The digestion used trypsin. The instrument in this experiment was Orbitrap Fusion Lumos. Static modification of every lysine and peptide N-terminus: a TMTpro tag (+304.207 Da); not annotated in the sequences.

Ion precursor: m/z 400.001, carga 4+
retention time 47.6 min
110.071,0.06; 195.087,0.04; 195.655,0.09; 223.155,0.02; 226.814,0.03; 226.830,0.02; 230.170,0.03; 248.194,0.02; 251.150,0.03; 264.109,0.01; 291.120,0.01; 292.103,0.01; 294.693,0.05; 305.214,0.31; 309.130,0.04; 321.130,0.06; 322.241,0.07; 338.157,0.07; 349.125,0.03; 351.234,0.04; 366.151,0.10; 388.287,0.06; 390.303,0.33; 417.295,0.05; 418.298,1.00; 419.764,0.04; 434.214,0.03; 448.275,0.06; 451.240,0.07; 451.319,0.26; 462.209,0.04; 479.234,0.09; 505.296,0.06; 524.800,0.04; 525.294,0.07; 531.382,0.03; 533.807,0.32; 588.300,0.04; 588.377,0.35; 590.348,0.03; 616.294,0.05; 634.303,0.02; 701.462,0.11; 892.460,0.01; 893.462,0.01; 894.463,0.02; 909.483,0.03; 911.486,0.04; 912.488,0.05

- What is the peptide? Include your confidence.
  IIGNGHLHK
P(correct): 0.99

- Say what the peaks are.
  y1 451.319 | y2 588.377 | y2^2+ 294.693 | y3 701.462 | y3^2+ 351.234 | y4^2+ 419.764 | y5^2+ 448.275 | y6^2+ 505.296 | y7^2+ 533.807 | y8^2+ 590.348 | b1 418.298 | b2 531.382 | y7-NH3^2+ 525.294 | a1 390.303 | internal GH 195.087 | internal HL-CO 223.155 | internal HL 251.150 | internal NGH 309.130 | internal GNGH 366.151 | Imm-H 110.071 | tag ion 305.214

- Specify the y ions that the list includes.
  y1, y2, y3, y4, y5, y6, y7 and y8.

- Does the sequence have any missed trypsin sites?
  There are none.